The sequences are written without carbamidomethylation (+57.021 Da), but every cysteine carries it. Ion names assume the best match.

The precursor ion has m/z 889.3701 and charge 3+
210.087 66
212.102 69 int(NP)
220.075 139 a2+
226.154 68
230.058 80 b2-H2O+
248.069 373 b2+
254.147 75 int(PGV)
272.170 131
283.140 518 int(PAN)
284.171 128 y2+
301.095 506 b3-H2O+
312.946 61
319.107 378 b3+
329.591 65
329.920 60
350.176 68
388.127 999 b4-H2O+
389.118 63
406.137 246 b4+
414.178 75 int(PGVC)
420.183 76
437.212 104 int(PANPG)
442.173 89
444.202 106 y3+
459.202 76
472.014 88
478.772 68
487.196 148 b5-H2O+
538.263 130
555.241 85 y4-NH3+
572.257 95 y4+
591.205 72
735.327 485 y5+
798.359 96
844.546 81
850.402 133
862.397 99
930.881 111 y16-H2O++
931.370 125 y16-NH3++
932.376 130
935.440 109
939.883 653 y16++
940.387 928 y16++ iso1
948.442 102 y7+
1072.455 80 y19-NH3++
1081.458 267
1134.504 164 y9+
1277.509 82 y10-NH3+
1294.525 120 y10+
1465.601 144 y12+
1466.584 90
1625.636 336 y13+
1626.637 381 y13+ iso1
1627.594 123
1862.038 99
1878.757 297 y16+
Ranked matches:
* CSASVPANPGVCGNCGENVYQCHK picked at isotope +1 | likely
* CSASVPAN(deam)PGVCGNCGENVYQCHK | long shot
Protein: E3 ubiquitin-protein ligase UBR4 (UBR4, Q5T4S7)
Taxon: Homo sapiens
Neutral mass: 2665.088 Da (M+1 peak)

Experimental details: The origin of the sample is Homo sapiens. The sample: clinical group: rheumatoid arthritis; material: CD8+ T cells; treatment: tocilizumab; time: 4 months; method: LC-MS/MS Q Exactive. Proteins were cut into peptides with trypsin. Peptide fragmentation: HCD.